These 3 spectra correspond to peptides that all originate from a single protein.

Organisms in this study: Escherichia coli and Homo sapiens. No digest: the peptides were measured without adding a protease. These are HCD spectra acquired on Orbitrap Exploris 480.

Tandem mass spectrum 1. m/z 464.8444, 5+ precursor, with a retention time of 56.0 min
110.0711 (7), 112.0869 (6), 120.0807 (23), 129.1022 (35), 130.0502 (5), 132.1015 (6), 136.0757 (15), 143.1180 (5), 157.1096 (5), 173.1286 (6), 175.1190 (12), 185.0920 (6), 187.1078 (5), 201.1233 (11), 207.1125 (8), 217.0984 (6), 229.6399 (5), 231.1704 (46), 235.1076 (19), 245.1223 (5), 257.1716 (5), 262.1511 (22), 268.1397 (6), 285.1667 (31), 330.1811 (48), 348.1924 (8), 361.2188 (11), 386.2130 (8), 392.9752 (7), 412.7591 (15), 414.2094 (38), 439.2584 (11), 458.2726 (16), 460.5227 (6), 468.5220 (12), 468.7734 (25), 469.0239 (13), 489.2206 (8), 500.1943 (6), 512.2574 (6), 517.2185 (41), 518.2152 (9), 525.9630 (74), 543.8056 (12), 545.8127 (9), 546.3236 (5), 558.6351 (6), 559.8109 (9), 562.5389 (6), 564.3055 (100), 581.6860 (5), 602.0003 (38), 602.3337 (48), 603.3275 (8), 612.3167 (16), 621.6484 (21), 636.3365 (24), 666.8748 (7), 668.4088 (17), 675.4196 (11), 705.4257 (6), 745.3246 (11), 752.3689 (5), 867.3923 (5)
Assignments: {"y1 +R": 175.12, "y2 +S": 262.15, "y3 +V": 361.22, "y4 +P": 458.27, "y4(2+)": 229.64, "y6 +PL": 668.41, "y7(2+) +R": 412.76, "y9(2+) +FD": 543.81, "y11(2+) +FV": 666.87, "y13(3+) +SR": 525.96, "y14(3+) +D": 564.31, "y15(3+) +L": 602.00, "y16(3+) +C": 636.34, "b2 +RQ": 285.17, "b3 +E": 414.21, "b4 +C": 517.22, "b6 +LD": 745.32, "b15(3+)": 621.65, "y1-H2O": 157.11, "y2-NH3": 245.12, "b2-NH3": 268.14, "b4-NH3": 500.19, "a2": 257.17, "a3": 386.21, "a4": 489.22, "int. VS": 187.11, "int. CL": 217.10, "immonium R-NH3": 112.09, "immonium F": 120.08, "y15(3+)+i": 602.33}
Rank 1: RQECLDSRFVFDRPLPVSR
ID confidence: confident, 99%

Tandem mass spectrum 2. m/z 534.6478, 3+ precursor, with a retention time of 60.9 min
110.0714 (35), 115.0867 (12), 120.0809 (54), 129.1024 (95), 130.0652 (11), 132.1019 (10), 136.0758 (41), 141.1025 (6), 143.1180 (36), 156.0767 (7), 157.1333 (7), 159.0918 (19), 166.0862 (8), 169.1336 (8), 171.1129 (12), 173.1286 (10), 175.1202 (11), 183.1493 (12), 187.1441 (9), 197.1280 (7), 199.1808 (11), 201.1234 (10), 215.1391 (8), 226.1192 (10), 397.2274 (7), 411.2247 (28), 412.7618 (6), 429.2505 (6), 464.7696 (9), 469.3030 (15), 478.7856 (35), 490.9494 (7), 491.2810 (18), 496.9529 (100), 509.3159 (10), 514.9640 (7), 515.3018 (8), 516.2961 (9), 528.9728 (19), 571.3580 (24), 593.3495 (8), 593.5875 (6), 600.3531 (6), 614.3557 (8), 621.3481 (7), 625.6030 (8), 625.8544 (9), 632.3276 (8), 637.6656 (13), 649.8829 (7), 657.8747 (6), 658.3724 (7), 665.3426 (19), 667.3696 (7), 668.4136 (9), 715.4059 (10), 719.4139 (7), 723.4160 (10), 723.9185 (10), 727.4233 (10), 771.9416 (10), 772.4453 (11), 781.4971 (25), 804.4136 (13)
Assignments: {"y1 +L": 132.10, "y5": 571.36, "y7 +PL": 781.50, "y8(2+) +R": 469.30, "y10(2+) +FD": 600.35, "y11(2+) +V": 649.88, "y12(2+) +F": 723.42, "b5": 665.34, "b6(2+) +R": 411.22, "b8(2+) +PL": 516.30, "b10(2+) +PV": 614.36, "b11(2+) +S": 657.87, "b6-NH3": 804.41, "p-NH3(3+)": 528.97, "immonium F": 120.08, "b11(2+)+i": 658.37, "y12(2+)+i": 723.92}
Rank 1: RFVFDRPLPVSRL
ID confidence: confident, 99%

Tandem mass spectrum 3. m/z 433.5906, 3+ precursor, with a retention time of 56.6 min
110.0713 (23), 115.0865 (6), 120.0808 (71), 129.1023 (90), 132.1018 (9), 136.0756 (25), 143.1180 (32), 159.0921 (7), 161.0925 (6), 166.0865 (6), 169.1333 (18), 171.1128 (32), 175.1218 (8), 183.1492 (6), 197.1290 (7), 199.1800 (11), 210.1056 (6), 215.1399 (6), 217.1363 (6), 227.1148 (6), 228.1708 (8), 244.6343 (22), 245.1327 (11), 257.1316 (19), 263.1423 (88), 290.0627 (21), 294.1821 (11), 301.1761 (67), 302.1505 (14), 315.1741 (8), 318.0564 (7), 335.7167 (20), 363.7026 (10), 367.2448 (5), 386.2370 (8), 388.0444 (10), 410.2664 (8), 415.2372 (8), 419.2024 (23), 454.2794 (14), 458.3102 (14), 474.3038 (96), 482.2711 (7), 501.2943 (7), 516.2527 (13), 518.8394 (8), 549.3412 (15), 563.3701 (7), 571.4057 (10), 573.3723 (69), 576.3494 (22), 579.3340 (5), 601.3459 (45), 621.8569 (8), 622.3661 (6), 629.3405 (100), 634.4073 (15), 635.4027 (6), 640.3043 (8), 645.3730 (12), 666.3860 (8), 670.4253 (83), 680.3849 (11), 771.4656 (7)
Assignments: {"y4": 474.30, "y5 +V": 573.37, "y6 +P": 670.43, "y6(2+)": 335.72, "y9(2+) +RPL": 518.84, "y10(2+) +D": 576.35, "b3 +FDR": 419.20, "b3(2+)": 210.11, "b4 +P": 516.25, "b5 +L": 629.34, "b5(2+)": 315.17, "b6(2+) +P": 363.70, "a5": 601.35, "int. RPL": 367.24, "int. DRPL": 482.27, "immonium F": 120.08}
Rank 1: FDRPLPVSRLV
ID confidence: confident, 99%

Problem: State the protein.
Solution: Proteasome subunit alpha type-1 (PSMA1, P25786, Homo sapiens).

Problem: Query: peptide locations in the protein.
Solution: RQECLDSRFVFDRPLPVSR (89-107), RFVFDRPLPVSRL (96-108), FDRPLPVSRLV (99-109).

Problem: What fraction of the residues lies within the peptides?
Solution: 21/263 residues (8%).